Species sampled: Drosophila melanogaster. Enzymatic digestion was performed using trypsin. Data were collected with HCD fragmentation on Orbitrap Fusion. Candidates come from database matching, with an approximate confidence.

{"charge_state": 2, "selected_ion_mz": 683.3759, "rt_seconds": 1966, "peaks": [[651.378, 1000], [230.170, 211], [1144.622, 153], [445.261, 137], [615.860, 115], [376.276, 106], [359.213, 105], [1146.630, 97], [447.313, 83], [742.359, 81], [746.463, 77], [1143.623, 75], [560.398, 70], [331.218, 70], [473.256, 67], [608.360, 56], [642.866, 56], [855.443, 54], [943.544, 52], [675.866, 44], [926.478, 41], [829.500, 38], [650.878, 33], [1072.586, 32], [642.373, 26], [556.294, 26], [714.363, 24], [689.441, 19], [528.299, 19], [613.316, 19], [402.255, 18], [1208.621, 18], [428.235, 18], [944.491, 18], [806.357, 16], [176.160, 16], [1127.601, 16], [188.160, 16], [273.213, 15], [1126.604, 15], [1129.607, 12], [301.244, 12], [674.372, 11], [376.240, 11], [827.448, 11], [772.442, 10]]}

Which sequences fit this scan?
(+229.16)-ENM(+15.99)GELAK(+229.16), probability 99%

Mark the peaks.
230.17	intact tag
331.22	a_1
359.21	b_1
376.28	y_1
445.26	a_2
447.31	y_2
473.26	b_2
556.29	b_3-CH4SO
560.40	y_3
613.32	b_4-CH4SO
651.38	precursor-CH4SO^2+
674.37	precursor-H2O^2+
689.44	y_4
742.36	b_5-CH4SO
746.46	y_5
806.36	b_5
829.50	y_6-CH4SO
855.44	b_6-CH4SO
926.48	b_7-CH4SO
943.54	y_7-CH4SO

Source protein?
Probable methylmalonate-semialdehyde/malonate-semialdehyde dehydrogenase [acylating], mitochondrial (CG17896, Q7KW39), residues 100 to 107; it is shared, with other genes numbering 1.